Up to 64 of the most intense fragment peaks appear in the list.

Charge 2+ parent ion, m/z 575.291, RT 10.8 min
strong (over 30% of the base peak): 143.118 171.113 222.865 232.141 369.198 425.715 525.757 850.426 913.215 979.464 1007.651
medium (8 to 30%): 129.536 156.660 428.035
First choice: VAESGSHLHGR
Certainty: 99%
Modifications: none
Molecular formula: C47H76N18O16
Monoisotopic mass: 1148.5687 Da
Explained intensity: 75%
Bonds covered: 5 of 10
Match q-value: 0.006
Labelled peaks: 525.757 = y10²⁺ | 979.464 = y9 | 850.426 = y8 | 171.113 = b2 | 143.118 = a2 | 425.715 = y8²⁺ | 232.141 = y2 | 369.198 = y3

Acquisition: organism=Marchantia polymorpha. Digestion: trypsin. For these measurements the instrument was Orbitrap Exploris 480 and fragmentation was done by HCD.